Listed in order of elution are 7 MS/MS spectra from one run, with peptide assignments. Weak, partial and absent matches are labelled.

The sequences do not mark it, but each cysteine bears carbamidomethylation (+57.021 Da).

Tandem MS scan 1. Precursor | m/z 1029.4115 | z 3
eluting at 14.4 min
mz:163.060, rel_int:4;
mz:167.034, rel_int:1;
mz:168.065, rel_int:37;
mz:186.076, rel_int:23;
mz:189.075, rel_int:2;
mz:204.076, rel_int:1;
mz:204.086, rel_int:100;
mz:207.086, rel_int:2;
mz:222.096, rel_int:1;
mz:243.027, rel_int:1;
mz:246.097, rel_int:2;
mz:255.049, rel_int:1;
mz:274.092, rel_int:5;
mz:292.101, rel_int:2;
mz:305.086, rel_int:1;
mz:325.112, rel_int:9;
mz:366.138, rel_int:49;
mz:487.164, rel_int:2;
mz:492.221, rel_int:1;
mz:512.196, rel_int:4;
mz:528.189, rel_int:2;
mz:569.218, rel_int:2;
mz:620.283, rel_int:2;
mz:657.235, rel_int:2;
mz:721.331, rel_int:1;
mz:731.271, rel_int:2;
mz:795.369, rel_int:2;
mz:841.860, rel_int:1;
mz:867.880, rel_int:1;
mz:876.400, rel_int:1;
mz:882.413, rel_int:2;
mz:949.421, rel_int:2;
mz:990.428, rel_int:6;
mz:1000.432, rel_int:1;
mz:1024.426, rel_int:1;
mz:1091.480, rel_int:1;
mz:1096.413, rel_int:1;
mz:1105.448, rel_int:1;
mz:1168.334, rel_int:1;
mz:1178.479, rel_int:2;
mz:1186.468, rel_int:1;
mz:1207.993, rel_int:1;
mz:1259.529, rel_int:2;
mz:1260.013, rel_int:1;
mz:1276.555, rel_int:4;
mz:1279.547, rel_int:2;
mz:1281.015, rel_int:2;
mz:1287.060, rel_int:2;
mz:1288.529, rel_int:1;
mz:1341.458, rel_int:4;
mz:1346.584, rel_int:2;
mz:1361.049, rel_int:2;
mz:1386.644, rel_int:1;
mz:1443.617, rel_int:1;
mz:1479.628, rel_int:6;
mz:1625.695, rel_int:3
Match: NATPGDTGAGCQK plus an N-glycan near 1810 Da; its composition is open [very likely, 90%]
Measured neutral mass: 3085.213 Da
Interpreted peaks:
mz:163.060, rel_int:4, id:none;
mz:167.034, rel_int:1, id:none;
mz:168.065, rel_int:37, id:ox HexNAc-2H2O;
mz:186.076, rel_int:23, id:ox HexNAc-H2O;
mz:189.075, rel_int:2, id:none;
mz:204.076, rel_int:1, id:none;
mz:204.086, rel_int:100, id:ox HexNAc;
mz:207.086, rel_int:2, id:none;
mz:222.096, rel_int:1, id:none;
mz:243.027, rel_int:1, id:none;
mz:246.097, rel_int:2, id:none;
mz:255.049, rel_int:1, id:none;
mz:274.092, rel_int:5, id:none;
mz:292.101, rel_int:2, id:none;
mz:305.086, rel_int:1, id:none;
mz:325.112, rel_int:9, id:none;
mz:366.138, rel_int:49, id:ox HexHexNAc;
mz:487.164, rel_int:2, id:none;
mz:492.221, rel_int:1, id:y4+;
mz:512.196, rel_int:4, id:ox HexHexNAcFuc;
mz:528.189, rel_int:2, id:ox Hex2HexNAc;
mz:569.218, rel_int:2, id:none;
mz:620.283, rel_int:2, id:y6+;
mz:657.235, rel_int:2, id:none;
mz:721.331, rel_int:1, id:y7+;
mz:731.271, rel_int:2, id:none;
mz:795.369, rel_int:2, id:none;
mz:841.860, rel_int:1, id:Y2++;
mz:867.880, rel_int:1, id:none;
mz:876.400, rel_int:1, id:none;
mz:882.413, rel_int:2, id:none;
mz:949.421, rel_int:2, id:none;
mz:990.428, rel_int:6, id:y10+;
mz:1000.432, rel_int:1, id:none;
mz:1024.426, rel_int:1, id:none;
mz:1091.480, rel_int:1, id:y11+;
mz:1096.413, rel_int:1, id:none;
mz:1105.448, rel_int:1, id:none;
mz:1168.334, rel_int:1, id:none;
mz:1178.479, rel_int:2, id:none;
mz:1186.468, rel_int:1, id:none;
mz:1207.993, rel_int:1, id:none;
mz:1259.529, rel_int:2, id:none;
mz:1260.013, rel_int:1, id:none;
mz:1276.555, rel_int:4, id:Y0+;
mz:1279.547, rel_int:2, id:none;
mz:1281.015, rel_int:2, id:none;
mz:1287.060, rel_int:2, id:none;
mz:1288.529, rel_int:1, id:none;
mz:1341.458, rel_int:4, id:none;
mz:1346.584, rel_int:2, id:none;
mz:1361.049, rel_int:2, id:none;
mz:1386.644, rel_int:1, id:none;
mz:1443.617, rel_int:1, id:none;
mz:1479.628, rel_int:6, id:Y1+;
mz:1625.695, rel_int:3, id:Y1+Fuc+

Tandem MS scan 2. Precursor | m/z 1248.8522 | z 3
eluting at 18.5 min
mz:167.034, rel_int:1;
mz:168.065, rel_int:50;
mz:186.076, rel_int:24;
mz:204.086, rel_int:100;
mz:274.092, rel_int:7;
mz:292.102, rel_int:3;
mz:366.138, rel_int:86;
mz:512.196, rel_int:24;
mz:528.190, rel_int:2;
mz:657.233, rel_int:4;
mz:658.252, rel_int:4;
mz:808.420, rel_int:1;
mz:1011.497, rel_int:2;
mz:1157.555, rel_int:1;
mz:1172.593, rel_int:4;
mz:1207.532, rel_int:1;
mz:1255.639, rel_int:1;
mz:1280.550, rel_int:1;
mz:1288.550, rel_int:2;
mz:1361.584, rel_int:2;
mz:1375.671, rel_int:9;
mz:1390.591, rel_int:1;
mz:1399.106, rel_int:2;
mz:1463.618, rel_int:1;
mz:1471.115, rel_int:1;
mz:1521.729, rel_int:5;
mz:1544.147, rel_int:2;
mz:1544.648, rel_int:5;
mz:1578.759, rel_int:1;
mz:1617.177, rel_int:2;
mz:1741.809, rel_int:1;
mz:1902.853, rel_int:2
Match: no confident match
Measured neutral mass: 3743.535 Da

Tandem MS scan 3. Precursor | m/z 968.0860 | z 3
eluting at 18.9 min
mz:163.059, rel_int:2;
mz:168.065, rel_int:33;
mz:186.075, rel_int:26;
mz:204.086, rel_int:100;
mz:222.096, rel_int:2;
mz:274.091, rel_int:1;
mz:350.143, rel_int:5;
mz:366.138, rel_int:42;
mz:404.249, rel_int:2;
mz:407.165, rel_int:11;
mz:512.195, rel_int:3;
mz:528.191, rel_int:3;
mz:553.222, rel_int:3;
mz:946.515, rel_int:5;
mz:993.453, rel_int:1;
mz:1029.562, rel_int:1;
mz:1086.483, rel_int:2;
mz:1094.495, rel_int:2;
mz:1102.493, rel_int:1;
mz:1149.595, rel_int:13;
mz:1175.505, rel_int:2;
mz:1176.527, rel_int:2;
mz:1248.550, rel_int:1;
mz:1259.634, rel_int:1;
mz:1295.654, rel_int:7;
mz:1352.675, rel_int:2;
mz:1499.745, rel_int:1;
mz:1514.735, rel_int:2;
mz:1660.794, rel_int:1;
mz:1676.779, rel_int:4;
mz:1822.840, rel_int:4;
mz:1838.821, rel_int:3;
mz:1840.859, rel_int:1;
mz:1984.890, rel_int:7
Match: no confident match
Measured neutral mass: 2901.236 Da

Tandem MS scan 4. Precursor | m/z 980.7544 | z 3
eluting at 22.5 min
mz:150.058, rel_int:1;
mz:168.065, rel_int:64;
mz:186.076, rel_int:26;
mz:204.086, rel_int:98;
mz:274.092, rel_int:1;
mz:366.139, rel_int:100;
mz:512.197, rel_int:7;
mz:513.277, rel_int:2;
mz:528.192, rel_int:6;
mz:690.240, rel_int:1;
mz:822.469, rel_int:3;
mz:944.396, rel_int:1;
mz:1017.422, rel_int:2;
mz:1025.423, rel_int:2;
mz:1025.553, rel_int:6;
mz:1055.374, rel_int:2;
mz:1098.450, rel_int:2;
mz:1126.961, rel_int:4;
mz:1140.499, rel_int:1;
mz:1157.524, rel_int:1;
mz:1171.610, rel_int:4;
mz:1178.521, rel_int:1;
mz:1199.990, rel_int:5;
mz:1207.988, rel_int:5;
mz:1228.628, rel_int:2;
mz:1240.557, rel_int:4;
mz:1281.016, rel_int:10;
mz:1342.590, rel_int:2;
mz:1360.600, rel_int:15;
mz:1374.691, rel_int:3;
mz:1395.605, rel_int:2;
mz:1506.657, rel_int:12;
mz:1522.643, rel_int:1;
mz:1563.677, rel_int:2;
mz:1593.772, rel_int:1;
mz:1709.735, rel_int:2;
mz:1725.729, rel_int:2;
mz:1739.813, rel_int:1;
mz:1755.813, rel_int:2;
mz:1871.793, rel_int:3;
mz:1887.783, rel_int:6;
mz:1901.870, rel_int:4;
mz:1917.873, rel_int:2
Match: unassigned
Measured neutral mass: 2939.241 Da

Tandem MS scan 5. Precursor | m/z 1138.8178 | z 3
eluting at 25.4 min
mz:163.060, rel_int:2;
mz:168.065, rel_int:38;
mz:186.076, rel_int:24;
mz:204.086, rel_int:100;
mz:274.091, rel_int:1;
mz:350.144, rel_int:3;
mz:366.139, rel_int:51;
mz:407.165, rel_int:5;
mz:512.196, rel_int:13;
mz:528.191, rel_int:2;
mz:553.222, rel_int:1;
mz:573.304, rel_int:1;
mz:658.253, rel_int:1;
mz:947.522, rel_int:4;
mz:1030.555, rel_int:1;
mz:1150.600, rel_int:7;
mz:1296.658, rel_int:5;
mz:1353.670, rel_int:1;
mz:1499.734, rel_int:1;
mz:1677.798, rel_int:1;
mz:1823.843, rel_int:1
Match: none found
Measured neutral mass: 3413.432 Da

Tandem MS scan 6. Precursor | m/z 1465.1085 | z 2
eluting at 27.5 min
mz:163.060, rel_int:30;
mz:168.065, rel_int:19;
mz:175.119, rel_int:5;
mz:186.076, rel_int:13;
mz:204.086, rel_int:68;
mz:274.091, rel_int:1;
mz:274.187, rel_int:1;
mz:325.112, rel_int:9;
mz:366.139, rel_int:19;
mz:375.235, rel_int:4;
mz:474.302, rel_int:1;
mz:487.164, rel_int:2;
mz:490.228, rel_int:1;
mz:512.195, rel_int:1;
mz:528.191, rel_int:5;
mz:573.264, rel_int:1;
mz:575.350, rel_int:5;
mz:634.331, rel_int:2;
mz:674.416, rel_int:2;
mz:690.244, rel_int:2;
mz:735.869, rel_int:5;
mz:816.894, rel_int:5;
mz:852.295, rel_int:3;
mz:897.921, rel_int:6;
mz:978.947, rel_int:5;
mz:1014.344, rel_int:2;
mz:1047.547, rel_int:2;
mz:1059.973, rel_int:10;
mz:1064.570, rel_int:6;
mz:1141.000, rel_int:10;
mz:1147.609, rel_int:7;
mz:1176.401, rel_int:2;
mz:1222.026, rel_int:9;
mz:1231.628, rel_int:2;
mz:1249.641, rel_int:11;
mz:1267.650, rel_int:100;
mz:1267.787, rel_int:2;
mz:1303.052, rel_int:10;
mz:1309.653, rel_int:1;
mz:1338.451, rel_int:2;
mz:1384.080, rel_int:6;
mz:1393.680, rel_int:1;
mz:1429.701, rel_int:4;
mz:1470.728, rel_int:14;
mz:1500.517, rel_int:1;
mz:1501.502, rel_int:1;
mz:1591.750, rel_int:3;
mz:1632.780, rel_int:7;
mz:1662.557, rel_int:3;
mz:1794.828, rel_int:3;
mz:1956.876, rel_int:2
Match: EFNVTVTVR carrying about 1865 Da of N-glycan of unsettled composition [very likely, 90%]
Measured neutral mass: 2928.202 Da
Interpreted peaks:
mz:163.060, rel_int:30, id:none;
mz:168.065, rel_int:19, id:ox HexNAc-2H2O;
mz:175.119, rel_int:5, id:y1+;
mz:186.076, rel_int:13, id:ox HexNAc-H2O;
mz:204.086, rel_int:68, id:ox HexNAc;
mz:274.091, rel_int:1, id:none;
mz:274.187, rel_int:1, id:y2+;
mz:325.112, rel_int:9, id:none;
mz:366.139, rel_int:19, id:ox HexHexNAc;
mz:375.235, rel_int:4, id:y3+;
mz:474.302, rel_int:1, id:y4+;
mz:487.164, rel_int:2, id:none;
mz:490.228, rel_int:1, id:b4+;
mz:512.195, rel_int:1, id:none;
mz:528.191, rel_int:5, id:ox Hex2HexNAc;
mz:573.264, rel_int:1, id:b5-H2O+;
mz:575.350, rel_int:5, id:y5+;
mz:634.331, rel_int:2, id:Y1++;
mz:674.416, rel_int:2, id:y6+;
mz:690.244, rel_int:2, id:none;
mz:735.869, rel_int:5, id:Y2++;
mz:816.894, rel_int:5, id:Y3++;
mz:852.295, rel_int:3, id:none;
mz:897.921, rel_int:6, id:Y4++;
mz:978.947, rel_int:5, id:Y5++;
mz:1014.344, rel_int:2, id:none;
mz:1047.547, rel_int:2, id:none;
mz:1059.973, rel_int:10, id:none;
mz:1064.570, rel_int:6, id:Y0+;
mz:1141.000, rel_int:10, id:none;
mz:1147.609, rel_int:7, id:none;
mz:1176.401, rel_int:2, id:none;
mz:1222.026, rel_int:9, id:none;
mz:1231.628, rel_int:2, id:none;
mz:1249.641, rel_int:11, id:none;
mz:1267.650, rel_int:100, id:Y1+;
mz:1267.787, rel_int:2, id:none;
mz:1303.052, rel_int:10, id:none;
mz:1309.653, rel_int:1, id:none;
mz:1338.451, rel_int:2, id:none;
mz:1384.080, rel_int:6, id:none;
mz:1393.680, rel_int:1, id:none;
mz:1429.701, rel_int:4, id:none;
mz:1470.728, rel_int:14, id:Y2+;
mz:1500.517, rel_int:1, id:none;
mz:1501.502, rel_int:1, id:none;
mz:1591.750, rel_int:3, id:none;
mz:1632.780, rel_int:7, id:Y3+;
mz:1662.557, rel_int:3, id:none;
mz:1794.828, rel_int:3, id:Y4+;
mz:1956.876, rel_int:2, id:Y5+

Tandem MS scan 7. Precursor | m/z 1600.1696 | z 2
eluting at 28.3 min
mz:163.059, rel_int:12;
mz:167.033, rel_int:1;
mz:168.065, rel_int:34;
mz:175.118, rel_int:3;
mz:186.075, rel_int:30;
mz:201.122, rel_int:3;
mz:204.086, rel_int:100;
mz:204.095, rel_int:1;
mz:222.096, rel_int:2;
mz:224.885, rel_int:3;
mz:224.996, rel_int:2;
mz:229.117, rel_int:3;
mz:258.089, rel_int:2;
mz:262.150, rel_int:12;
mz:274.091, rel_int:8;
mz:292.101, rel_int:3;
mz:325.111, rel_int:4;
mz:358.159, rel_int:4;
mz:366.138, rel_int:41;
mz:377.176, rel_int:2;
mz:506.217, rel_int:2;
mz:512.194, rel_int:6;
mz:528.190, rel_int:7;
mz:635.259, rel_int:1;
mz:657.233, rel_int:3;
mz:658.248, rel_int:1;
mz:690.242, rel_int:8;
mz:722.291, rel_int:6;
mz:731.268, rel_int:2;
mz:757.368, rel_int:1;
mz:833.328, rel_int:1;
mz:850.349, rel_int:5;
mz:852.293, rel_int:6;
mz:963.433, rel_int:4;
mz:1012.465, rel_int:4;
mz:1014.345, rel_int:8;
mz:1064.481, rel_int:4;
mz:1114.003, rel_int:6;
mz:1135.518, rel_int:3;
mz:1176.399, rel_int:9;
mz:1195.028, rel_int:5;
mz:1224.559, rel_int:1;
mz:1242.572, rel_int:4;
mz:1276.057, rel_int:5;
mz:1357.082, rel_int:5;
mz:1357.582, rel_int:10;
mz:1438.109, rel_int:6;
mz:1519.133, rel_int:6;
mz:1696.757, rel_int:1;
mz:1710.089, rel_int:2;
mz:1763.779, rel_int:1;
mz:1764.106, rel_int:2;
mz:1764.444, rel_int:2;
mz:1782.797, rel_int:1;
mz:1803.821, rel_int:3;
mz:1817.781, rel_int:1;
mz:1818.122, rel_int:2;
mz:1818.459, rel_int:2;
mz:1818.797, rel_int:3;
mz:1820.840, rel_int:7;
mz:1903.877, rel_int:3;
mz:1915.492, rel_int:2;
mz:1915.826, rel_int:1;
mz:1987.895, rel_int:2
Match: DLEITNATLQSEEDSR, glycosylated (about 1378 Da of glycan, composition uncertain) [very likely, 90%]
Measured neutral mass: 3198.325 Da
Interpreted peaks:
mz:163.059, rel_int:12, id:none;
mz:167.033, rel_int:1, id:none;
mz:168.065, rel_int:34, id:ox HexNAc-2H2O;
mz:175.118, rel_int:3, id:y1+;
mz:186.075, rel_int:30, id:ox HexNAc-H2O;
mz:201.122, rel_int:3, id:a2+;
mz:204.086, rel_int:100, id:ox HexNAc;
mz:204.095, rel_int:1, id:none;
mz:222.096, rel_int:2, id:none;
mz:224.885, rel_int:3, id:none;
mz:224.996, rel_int:2, id:none;
mz:229.117, rel_int:3, id:b2+;
mz:258.089, rel_int:2, id:none;
mz:262.150, rel_int:12, id:y2+;
mz:274.091, rel_int:8, id:none;
mz:292.101, rel_int:3, id:none;
mz:325.111, rel_int:4, id:none;
mz:358.159, rel_int:4, id:b3+;
mz:366.138, rel_int:41, id:ox HexHexNAc;
mz:377.176, rel_int:2, id:y3+;
mz:506.217, rel_int:2, id:y4+;
mz:512.194, rel_int:6, id:none;
mz:528.190, rel_int:7, id:ox Hex2HexNAc;
mz:635.259, rel_int:1, id:y5+;
mz:657.233, rel_int:3, id:none;
mz:658.248, rel_int:1, id:none;
mz:690.242, rel_int:8, id:none;
mz:722.291, rel_int:6, id:y6+;
mz:731.268, rel_int:2, id:none;
mz:757.368, rel_int:1, id:b7+;
mz:833.328, rel_int:1, id:y7-NH3+;
mz:850.349, rel_int:5, id:y7+;
mz:852.293, rel_int:6, id:none;
mz:963.433, rel_int:4, id:y8+;
mz:1012.465, rel_int:4, id:Y1++;
mz:1014.345, rel_int:8, id:none;
mz:1064.481, rel_int:4, id:y9+;
mz:1114.003, rel_int:6, id:Y2++;
mz:1135.518, rel_int:3, id:y10+;
mz:1176.399, rel_int:9, id:none;
mz:1195.028, rel_int:5, id:Y3++;
mz:1224.559, rel_int:1, id:none;
mz:1242.572, rel_int:4, id:none;
mz:1276.057, rel_int:5, id:Y4++;
mz:1357.082, rel_int:5, id:Y5++;
mz:1357.582, rel_int:10, id:Y5++ M+1;
mz:1438.109, rel_int:6, id:none;
mz:1519.133, rel_int:6, id:none;
mz:1696.757, rel_int:1, id:none;
mz:1710.089, rel_int:2, id:none;
mz:1763.779, rel_int:1, id:none;
mz:1764.106, rel_int:2, id:none;
mz:1764.444, rel_int:2, id:none;
mz:1782.797, rel_int:1, id:none;
mz:1803.821, rel_int:3, id:none;
mz:1817.781, rel_int:1, id:none;
mz:1818.122, rel_int:2, id:none;
mz:1818.459, rel_int:2, id:none;
mz:1818.797, rel_int:3, id:none;
mz:1820.840, rel_int:7, id:Y0+;
mz:1903.877, rel_int:3, id:none;
mz:1915.492, rel_int:2, id:none;
mz:1915.826, rel_int:1, id:none;
mz:1987.895, rel_int:2, id:none

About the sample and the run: Proteins were cut into peptides with trypsin. Fragmented using HCD.